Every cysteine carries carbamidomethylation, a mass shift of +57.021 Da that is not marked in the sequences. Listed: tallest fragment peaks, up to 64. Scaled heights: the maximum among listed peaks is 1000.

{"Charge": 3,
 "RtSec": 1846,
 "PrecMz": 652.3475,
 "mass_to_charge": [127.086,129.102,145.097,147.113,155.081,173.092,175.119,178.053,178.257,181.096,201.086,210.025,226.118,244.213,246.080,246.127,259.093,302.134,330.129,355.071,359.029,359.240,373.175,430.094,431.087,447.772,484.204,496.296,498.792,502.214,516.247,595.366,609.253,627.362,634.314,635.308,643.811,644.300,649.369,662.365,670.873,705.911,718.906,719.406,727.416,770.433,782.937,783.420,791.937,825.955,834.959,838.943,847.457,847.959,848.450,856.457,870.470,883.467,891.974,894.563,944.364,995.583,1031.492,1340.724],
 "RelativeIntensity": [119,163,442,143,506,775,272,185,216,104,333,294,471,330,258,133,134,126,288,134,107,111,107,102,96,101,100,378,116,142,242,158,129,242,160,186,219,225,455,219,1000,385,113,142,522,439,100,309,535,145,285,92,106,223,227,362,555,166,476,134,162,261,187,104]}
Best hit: ATAEEISSK(+43.01)TGNKVHAIR
Conf.: 85%
Not ruled out: none found
Matched intensity: 57%; Bond coverage: 12 of 17; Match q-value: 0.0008; Protein: 2,4-dienoyl-CoA reductase [(3E)-enoyl-CoA-producing], mitochondrial (Decr1, Q9CQ62); Location: 98-115; Observed mass: 1954.021 Da
Assignments:
670.87 → y(12) 2+
173.09 → b(2)
791.94 → y(14) 2+
727.42 → y(13) 2+
155.08 → b(2)-H2O
891.97 → y(16) 2+
226.12 → b(3)-H2O
145.10 → a(2)
496.30 → y(4)
856.46 → y(15) 2+
201.09 → int. AE
783.42 → y(14)-NH3 2+
330.13 → int. AEE
175.12 → y(1)
995.58 → y(9)
627.36 → y(11) 2+
662.37 → y(12)-NH3 2+
883.47 → y(16)-NH3 2+
595.37 → y(5)
502.21 → b(5)
719.41 → y(13)-NH3 2+ iso1
259.09 → int. EE
302.13 → int. TAE
718.91 → y(13)-NH3 2+
359.24 → y(3)
373.18 → b(4)
847.46 → y(15)-H2O 2+
1340.72 → y(12)
447.77 → y(8) 2+
484.20 → b(5)-H2O
782.94 → y(14)-H2O 2+

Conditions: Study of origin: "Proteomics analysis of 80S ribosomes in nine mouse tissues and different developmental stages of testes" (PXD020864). Biological source: Mus musculus. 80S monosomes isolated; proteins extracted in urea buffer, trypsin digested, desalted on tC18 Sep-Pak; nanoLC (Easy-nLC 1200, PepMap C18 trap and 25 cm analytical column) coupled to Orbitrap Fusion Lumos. enzyme=trypsin. MS/MS on Orbitrap Fusion Lumos, fragmentation by HCD.